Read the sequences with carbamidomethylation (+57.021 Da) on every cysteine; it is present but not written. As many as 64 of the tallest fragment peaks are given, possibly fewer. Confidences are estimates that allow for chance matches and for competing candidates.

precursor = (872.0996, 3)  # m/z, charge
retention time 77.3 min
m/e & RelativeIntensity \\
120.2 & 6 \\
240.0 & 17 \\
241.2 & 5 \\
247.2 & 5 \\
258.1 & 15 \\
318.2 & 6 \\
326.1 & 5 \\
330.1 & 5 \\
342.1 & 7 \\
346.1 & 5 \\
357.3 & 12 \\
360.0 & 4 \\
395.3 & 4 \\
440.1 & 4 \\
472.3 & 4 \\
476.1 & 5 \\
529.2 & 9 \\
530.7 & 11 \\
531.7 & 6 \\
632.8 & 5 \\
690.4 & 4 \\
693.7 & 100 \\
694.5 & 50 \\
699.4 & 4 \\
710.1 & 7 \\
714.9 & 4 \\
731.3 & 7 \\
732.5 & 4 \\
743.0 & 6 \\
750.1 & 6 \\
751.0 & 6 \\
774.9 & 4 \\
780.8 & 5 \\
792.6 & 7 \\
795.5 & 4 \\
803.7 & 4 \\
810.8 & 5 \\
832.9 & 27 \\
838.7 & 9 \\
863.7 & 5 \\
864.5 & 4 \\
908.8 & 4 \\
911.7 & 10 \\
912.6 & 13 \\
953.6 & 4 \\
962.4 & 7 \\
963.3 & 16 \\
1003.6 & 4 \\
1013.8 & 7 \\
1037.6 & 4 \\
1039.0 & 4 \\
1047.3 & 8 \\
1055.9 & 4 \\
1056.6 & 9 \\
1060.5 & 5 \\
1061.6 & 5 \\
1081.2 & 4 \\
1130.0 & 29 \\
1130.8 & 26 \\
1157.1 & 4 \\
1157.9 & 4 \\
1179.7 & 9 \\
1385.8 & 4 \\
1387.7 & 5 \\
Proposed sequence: GSLVFSTTSAYDPEVPFEAADVRR [0.90]
PTMs: none; Calculated mass: 2613.2711 Da; Mass error: +2.2 ppm; Share of listed intensity explained: 44%; Species: Methylorubrum extorquens; Observed mass: 2613.277 Da; Order not shown by the fragments: G1-L3, S6-T8, S9-A10, P13-V15, F17-R24
Marked peaks:
693.7	y12 2+
1130.0	y20 2+
832.9	y14 2+
240.0	b3-H2O
963.3	y8
258.1	b3
357.3	b4
530.7	y9 2+
911.7	y16 2+
751.0	y13 2+
120.2	immonium F
1060.5	y9
1385.8	y12
1055.9	y19 2+

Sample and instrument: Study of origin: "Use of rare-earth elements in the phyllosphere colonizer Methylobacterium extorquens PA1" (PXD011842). Organism: Methylorubrum extorquens PA1. Recorded for this sample: strain: PA1; material: bacterial cells; setting: in planta (Arabidopsis thaliana phyllosphere). Protein cleavage by trypsin. MS2 spectra: HCD, acquired on Orbitrap Fusion. Fragments were measured at unit resolution, so match them within 0.5 m/z.